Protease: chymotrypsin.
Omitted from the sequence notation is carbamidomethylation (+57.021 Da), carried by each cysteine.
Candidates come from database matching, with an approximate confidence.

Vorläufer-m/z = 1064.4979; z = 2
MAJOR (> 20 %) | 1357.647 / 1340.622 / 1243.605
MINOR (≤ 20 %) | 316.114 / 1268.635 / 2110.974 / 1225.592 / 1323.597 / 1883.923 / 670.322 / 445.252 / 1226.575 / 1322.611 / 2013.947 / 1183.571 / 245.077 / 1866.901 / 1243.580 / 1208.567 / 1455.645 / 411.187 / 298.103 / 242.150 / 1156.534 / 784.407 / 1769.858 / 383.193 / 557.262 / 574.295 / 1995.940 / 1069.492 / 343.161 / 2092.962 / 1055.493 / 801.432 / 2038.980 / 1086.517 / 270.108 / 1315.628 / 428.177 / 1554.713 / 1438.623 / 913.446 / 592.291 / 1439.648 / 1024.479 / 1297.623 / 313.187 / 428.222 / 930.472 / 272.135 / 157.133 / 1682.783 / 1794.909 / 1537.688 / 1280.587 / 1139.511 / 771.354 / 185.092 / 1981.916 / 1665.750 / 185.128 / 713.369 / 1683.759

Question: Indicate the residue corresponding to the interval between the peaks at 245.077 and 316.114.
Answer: Between the peaks lies a gap of 71.037, matching alanine (A), for which the residue mass is 71.037.

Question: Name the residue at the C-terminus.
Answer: Asparagine (N)

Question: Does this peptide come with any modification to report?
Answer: None to report.

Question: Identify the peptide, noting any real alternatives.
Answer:
1. EDALQVDPSNEEAREGVRN	99%

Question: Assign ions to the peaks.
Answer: 157.133: internal AL-CO; 185.092: internal PS; 185.128: internal AL; 242.150: internal LQ; 245.077: b2; 272.135: y2-NH3; 298.103: b3-H2O; 313.187: internal ALQ; 316.114: b3; 343.161: internal QVD; 411.187: b4-H2O; 428.177: internal PSNE; 428.222: y4-NH3; 445.252: y4; 557.262: b5; 574.295: y5; 670.322: y12-H2O^2; 713.369: y6-NH3; 771.354: b7; 784.407: y7-NH3; 801.432: y7; 913.446: y8-NH3; 930.472: y8; 1055.493: prec-H2O^2; 1069.492: b10; 1156.534: y10-NH3; 1243.580: y11-NH3; 1340.622: y12-NH3; 1357.647: y12; 1455.645: y13-NH3; 1537.688: b14-NH3; 1554.713: b14; 1665.750: b15-H2O; 1682.783: y15-NH3; 1683.759: b15; 1866.901: y17-NH3; 1883.923: y17; 1981.916: y18-NH3; 1995.940: b18

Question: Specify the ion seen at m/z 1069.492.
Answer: m/z 1069.492 represents b10, namely the first 10 residues (EDALQVDPSN), charge 1+.